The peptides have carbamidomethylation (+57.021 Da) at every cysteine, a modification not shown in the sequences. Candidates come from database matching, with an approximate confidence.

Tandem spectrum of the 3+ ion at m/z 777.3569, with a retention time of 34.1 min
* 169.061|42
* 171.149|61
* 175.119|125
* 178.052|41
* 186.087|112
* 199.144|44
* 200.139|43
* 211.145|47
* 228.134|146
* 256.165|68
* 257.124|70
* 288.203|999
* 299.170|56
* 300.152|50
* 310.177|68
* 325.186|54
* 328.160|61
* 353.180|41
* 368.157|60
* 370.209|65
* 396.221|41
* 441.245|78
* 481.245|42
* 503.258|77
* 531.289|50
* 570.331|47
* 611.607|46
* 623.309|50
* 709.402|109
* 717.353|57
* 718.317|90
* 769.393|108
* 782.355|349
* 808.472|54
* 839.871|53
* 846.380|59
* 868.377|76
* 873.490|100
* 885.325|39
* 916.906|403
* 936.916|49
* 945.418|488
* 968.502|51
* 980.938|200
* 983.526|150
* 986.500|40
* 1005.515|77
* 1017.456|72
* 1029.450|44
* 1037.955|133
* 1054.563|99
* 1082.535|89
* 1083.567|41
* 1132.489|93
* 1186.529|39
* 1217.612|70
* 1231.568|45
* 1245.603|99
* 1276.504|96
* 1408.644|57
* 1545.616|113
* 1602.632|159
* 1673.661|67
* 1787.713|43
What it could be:
* AALNAGPGDGAEEGDERGYPDLR | secure, 99%
PTMs: none
Formula: C96H148N30O38
Theoretical neutral mass: 2329.0571 Da
Precursor error: -3.5 ppm
Intensity explained: 56%
Backbone bonds with an ion: 10 of 22
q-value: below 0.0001
Taxon: Frankia alni
Precursor neutral mass: 2329.049 Da
Labelled peaks: y1 at 175.119 | internal-NA at 186.087 | internal-LN-CO at 200.139 | internal-LN at 228.134 | b3 at 256.165 | y2 at 288.203 | internal-ALN at 299.170 | b4-NH3 at 353.180 | b4 at 370.209 | b5 at 441.245 | b6-NH3 at 481.245 | y8++ at 503.258 | y14++ at 782.355 | y15++ at 839.871 | y16++ at 868.377 | y17++ at 916.906 | y18++ at 945.418 | y19++ at 980.938 | y8 at 1005.515 | y20-NH3++ at 1029.450 | y20++ at 1037.955
Apparently also in the isolation window: VVVDKENTTIVDGGGEADAVADR, 3+, precursor 777.39. Ions: b2 at 199.144 | y5 at 531.289 | y7 at 717.353 | y11 at 1017.456 | y12 at 1132.489

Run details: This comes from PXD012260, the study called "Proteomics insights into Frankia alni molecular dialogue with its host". The sample was obtained from Frankia alni ACN14a. Sample details: strain: ACN14a. The enzyme used for digestion was trypsin. The measurements were made on Q Exactive.